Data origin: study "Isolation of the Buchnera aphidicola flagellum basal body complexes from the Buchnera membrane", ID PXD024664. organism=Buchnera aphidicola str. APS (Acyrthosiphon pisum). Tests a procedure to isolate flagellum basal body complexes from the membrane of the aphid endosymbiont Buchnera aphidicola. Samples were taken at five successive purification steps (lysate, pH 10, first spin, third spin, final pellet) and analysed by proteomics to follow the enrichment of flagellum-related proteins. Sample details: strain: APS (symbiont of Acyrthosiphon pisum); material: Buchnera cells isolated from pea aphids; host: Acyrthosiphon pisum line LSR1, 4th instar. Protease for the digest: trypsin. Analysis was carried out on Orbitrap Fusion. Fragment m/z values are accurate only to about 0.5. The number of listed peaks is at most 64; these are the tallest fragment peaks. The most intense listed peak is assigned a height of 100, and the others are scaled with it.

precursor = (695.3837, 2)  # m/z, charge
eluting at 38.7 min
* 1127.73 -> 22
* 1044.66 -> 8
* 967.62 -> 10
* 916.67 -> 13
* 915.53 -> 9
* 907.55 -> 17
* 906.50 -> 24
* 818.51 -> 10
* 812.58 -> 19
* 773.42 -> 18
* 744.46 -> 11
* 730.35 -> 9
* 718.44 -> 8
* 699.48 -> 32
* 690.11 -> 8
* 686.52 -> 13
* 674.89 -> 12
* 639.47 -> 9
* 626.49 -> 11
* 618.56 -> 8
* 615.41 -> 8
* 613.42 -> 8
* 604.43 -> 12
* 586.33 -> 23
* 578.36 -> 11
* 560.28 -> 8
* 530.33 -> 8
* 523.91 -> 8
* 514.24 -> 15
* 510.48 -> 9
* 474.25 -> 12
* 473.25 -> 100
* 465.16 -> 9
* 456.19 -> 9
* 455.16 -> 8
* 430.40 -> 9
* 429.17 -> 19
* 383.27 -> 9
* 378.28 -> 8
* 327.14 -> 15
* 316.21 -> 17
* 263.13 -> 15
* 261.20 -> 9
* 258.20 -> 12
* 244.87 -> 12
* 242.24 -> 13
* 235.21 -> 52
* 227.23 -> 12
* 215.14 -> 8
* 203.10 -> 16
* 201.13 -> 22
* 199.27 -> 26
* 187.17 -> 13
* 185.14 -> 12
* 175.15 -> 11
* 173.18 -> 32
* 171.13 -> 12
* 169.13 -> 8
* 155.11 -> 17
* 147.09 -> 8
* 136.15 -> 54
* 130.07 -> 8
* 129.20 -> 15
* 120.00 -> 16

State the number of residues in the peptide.
12 residues long.

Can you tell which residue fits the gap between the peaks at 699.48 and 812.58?
The two peaks differ by 113.10; this matches leucine or isoleucine (L/I), residue mass 113.08.

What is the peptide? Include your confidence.
- YVDSLIIIPNDK, probability 0.99

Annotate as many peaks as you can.
m/z 473.25: y4
m/z 235.21: a2
m/z 699.48: y6
m/z 586.33: y5
m/z 1127.73: y10
m/z 812.58: y7
m/z 263.13: b2
m/z 129.20: y1-H2O
m/z 686.52: p-H2O++
m/z 474.25: y4 isotope
m/z 578.36: b5
m/z 465.16: b4
m/z 147.09: y1
m/z 560.28: b5-H2O
m/z 378.28: b3
m/z 455.16: y4-H2O

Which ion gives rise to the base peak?
The ion y4 gives the peak at m/z 473.25; it corresponds to the last 4 residues (PNDK), charge 1+.